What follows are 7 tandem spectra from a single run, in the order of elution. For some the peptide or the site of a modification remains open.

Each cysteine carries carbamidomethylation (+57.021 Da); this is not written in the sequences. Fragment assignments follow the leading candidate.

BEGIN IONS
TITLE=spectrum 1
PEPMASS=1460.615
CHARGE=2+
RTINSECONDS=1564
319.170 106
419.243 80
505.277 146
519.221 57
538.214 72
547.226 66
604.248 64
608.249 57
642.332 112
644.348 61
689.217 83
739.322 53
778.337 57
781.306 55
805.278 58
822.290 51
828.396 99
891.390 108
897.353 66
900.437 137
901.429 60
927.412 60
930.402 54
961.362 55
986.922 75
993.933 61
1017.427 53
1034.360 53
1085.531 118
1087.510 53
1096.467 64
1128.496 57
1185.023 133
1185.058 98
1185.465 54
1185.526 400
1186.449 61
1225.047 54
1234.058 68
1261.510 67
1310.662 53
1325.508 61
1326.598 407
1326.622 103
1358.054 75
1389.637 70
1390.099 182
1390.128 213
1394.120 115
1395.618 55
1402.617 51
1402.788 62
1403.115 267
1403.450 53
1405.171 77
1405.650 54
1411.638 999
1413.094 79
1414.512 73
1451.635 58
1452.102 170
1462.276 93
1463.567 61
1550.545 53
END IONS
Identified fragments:
y3+	319.17
y5+	505.28
y6+	642.33
y8+	828.40
y11+	1085.53
y26++	1185.02
y29++	1326.60
b6+	689.22
b16+	1463.57
b17+	1550.55
y27-NH3++	1234.06
b10-H3PO4+	891.39
p-H3PO4++	1411.64
p-H2O++	1451.64
p-NH3++	1452.10
Top hit: TS[Phospho]PADHGGSVGSESGGSAVDSVAGEHSVSGR (prob. 80%); alternatively T[Phospho]SPADHGGSVGSESGGSAVDSVAGEHSVSGR (prob. 10%)
The doubt is over which residue is modified.

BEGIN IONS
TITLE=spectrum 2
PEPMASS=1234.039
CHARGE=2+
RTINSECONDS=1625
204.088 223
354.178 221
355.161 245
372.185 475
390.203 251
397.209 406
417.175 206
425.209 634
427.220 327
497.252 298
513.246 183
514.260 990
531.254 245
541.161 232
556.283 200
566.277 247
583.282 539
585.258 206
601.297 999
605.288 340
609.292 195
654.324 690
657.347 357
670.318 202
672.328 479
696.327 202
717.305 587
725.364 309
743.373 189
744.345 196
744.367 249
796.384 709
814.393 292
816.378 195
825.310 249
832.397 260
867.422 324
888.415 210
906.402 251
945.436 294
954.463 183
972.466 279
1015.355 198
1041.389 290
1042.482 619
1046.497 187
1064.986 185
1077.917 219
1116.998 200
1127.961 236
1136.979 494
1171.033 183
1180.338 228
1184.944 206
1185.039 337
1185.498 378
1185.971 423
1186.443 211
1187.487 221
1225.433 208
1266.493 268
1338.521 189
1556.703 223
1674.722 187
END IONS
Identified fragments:
y4+	390.20
y7+	605.29
y10+	888.42
y11+	945.44
y12+	1042.48
y14+	1266.49
b5+	372.19
b7+	514.26
b8+	601.30
b9+	672.33
b10+	743.37
b11+	814.39
b13+	972.47
y8-NH3+	717.31
b5-H2O+	354.18
b6-H2O+	425.21
b8-H2O+	583.28
b9-H2O+	654.32
b10-H2O+	725.36
b11-H2O+	796.38
b12-H2O+	867.42
b13-H2O+	954.46
p-H3PO4++	1185.04
Top hit: AASAAAASAAAASAASGS[Phospho]PGPGEGSAGGEK (prob. 75%); alternatively AASAAAASAAAASAAS[Phospho]GSPGPGEGSAGGEK (prob. 10%)
The doubt is over which residue is modified.

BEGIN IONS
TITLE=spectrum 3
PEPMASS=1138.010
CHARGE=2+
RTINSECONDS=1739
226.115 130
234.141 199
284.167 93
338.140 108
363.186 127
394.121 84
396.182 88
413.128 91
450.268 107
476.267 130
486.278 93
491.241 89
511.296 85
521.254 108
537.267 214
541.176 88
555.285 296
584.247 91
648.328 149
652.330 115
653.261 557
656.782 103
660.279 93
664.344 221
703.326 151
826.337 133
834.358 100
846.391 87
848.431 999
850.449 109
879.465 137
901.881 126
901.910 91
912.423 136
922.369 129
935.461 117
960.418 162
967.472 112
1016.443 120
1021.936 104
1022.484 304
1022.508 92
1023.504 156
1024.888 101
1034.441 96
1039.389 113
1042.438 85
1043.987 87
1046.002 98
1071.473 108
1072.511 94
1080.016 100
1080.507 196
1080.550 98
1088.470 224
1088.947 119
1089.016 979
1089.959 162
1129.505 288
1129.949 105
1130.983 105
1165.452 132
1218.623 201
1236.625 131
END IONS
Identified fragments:
y2+	234.14
y3+	363.19
y4+	476.27
y6+	664.34
y8+	848.43
y9+	935.46
y10+	1022.51
y12+	1236.63
y18++	1016.44
b6+	653.26
b9+	1039.39
y12-H2O+	1218.62
y16-H3PO4++	846.39
y18-H3PO4++	967.47
b3-H2O+	226.12
b6-H3PO4+	555.29
b7-H3PO4+	652.33
b10-H3PO4+	1042.44
p-H3PO4++	1089.02
p-NH3++	1129.51
Top hit: TAANKS[Phospho]PCETISSPSSTLESK (prob. 98%)
Formula: C89H152N25O40PS | Calculated monoisotopic mass: 2274.0087 Da

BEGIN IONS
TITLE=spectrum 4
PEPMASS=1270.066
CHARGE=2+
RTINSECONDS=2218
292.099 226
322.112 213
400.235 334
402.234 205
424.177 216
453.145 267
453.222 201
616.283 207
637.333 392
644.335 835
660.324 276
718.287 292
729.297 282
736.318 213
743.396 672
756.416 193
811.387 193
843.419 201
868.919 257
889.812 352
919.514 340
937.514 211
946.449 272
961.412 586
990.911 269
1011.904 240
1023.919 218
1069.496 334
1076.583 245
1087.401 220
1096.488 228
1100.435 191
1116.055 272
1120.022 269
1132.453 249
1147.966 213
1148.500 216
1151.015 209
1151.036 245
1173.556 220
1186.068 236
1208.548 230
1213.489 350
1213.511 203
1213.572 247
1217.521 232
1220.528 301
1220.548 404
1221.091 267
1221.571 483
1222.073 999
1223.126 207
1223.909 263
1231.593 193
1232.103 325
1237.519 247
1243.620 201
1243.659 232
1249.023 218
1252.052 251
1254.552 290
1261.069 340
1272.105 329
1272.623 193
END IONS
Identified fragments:
y6+	644.34
y7+	743.40
y10+	1076.58
y20++	1151.02
b8+	961.41
p-H3PO4++	1221.09
p-H2O++	1261.07
Top hit: THIQDNHDGTYT[Phospho]VAYVPDVTGR (prob. 40%); alternatively THIQDNHDGT[Phospho]YTVAYVPDVTGR (prob. 10%); alternatively THIQDNHDGTY[Phospho]TVAYVPDVTGR (prob. 5%)
The doubt is over which residue is modified.

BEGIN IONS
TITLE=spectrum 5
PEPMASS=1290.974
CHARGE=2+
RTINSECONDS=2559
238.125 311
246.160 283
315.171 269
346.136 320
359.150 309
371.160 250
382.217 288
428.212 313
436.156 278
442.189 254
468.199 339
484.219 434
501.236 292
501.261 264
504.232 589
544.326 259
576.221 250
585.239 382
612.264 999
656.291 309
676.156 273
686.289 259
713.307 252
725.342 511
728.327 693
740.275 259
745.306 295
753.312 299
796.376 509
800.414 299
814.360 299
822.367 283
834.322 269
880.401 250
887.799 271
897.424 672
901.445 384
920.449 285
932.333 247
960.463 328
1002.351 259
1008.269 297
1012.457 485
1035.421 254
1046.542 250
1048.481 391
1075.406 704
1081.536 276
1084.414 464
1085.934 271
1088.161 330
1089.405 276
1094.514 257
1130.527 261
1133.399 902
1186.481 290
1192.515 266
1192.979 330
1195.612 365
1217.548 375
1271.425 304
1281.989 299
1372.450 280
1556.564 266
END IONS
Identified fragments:
y2+	246.16
y4+	504.23
y8+	1002.35
y21++	1133.40
b7+	656.29
y11-H2O+	1271.43
y12-H3PO4+	1372.45
y14-H3PO4+	1556.56
y21-H3PO4++	1084.41
p-H2O++	1281.99
Top hit: DVTPGDAAAELAT[Phospho]DGDS[Phospho]DTDEEAR (prob. 35%); alternatively DVTPGDAAAELATDGDS[Phospho]DT[Phospho]DEEAR (prob. 25%); alternatively DVTPGDAAAELAT[Phospho]DGDSDT[Phospho]DEEAR (prob. 25%)
The doubt is over which residue is modified.

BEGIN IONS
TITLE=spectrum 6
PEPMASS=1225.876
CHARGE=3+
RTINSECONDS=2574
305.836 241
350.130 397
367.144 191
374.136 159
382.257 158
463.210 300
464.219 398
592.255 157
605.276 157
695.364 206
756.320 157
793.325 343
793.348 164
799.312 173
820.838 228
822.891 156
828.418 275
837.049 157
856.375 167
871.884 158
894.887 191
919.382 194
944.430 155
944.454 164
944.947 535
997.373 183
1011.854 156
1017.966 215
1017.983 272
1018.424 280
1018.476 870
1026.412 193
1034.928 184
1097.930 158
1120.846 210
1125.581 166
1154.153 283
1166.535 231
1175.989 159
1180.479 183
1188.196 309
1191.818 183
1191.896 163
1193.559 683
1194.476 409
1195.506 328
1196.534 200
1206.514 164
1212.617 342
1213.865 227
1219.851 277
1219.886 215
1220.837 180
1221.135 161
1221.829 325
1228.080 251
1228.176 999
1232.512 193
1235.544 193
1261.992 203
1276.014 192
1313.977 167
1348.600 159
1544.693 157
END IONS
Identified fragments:
y7+	828.42
y10+	1125.58
y11+	1212.62
y17++	944.45
b3+	350.13
b4+	463.21
b5+	592.26
b7+	793.33
b17++	894.89
b23++	1232.51
b24++	1276.01
b20-H3PO4++	1034.93
p-H2O+++	1219.89
Top hit: DSFIENSSSNCTSGSSKPNS[Phospho]PSISPSILSNTEHK (prob. 55%); alternatively DSFIENSSSNCTSGSSKPNSPS[Phospho]ISPSILSNTEHK (prob. 5%); alternatively DSFIENSSSNCTSGSS[Phospho]KPNSPSISPSILSNTEHK (prob. 5%)
The doubt is over which residue is modified.

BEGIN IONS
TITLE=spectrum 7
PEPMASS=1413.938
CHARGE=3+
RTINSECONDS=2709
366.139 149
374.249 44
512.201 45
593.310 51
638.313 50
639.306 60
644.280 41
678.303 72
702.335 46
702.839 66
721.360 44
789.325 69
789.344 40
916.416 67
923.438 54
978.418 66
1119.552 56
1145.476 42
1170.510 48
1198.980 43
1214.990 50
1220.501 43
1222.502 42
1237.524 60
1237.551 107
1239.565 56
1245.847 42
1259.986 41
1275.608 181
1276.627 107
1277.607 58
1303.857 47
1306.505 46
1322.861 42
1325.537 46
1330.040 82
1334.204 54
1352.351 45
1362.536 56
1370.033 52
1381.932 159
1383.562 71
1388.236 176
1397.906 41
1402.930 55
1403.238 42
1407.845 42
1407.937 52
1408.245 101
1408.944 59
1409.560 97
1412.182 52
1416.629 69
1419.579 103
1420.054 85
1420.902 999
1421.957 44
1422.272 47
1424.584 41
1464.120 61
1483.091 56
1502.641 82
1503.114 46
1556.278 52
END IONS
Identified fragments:
y4+	593.31
y5+	721.36
y10+	1275.61
y10++	638.31
y11++	702.34
y20++	1222.50
b6+	678.30
b9+	978.42
b11+	1237.55
b26++	1483.09
b7-NH3+	789.34
b11-NH3+	1220.50
p-H2O+++	1407.94
p-NH3+++	1408.25
y11++ 13C	702.84
Top hit: YGTELNQGDMKPPSYDS[Phospho]DEGNETEVQPQQNSQLM[Oxidation]WK (prob. 15%); alternatively YGTELNQGDMKPPSY[Phospho]DSDEGNETEVQPQQNSQLM[Oxidation]WK (prob. 15%); alternatively YGTELNQGDMKPPSYDSDEGNET[Phospho]EVQPQQNSQLM[Oxidation]WK (prob. 15%); alternatively YGTELNQGDMKPPS[Phospho]YDSDEGNETEVQPQQNSQLM[Oxidation]WK (prob. 10%)
The doubt is over which residue is modified.

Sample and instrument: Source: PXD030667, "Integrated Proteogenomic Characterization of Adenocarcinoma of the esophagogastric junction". Source organism: Homo sapiens. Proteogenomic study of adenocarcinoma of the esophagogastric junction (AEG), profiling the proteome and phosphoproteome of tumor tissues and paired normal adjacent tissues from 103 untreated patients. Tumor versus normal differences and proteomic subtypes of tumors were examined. Protein cleavage by trypsin. MS used: autoflex.